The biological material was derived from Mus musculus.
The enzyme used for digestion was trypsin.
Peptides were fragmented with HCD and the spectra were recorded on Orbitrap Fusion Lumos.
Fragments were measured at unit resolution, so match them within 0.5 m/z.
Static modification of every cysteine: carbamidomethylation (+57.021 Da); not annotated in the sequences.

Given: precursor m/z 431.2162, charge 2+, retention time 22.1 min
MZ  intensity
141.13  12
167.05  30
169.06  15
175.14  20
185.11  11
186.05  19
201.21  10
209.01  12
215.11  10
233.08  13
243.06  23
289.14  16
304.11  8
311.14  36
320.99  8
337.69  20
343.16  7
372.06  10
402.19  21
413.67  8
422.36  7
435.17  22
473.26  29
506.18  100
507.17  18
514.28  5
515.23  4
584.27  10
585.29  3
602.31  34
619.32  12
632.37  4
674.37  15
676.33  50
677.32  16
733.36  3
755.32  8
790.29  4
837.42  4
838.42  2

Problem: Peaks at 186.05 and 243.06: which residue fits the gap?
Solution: A difference of 57.01 is observed; it matches glycine (G), residue mass 57.02.

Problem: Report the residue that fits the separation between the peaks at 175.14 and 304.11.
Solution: A difference of 128.97 is observed; it matches glutamate (E), residue mass 129.04.

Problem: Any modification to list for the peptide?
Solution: No modifications to list.

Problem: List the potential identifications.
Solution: ANGLAMER (0.99)

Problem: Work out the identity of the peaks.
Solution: 169.06 = b2-NH3, 175.14 = y1, 186.05 = b2, 215.11 = a3, 243.06 = b3, 304.11 = y2, 422.36 = prec-H2O²⁺, 435.17 = y3, 506.18 = y4, 507.17 = y4 iso1, 602.31 = y5-NH3, 619.32 = y5, 676.33 = y6, 677.32 = y6 iso1, 790.29 = y7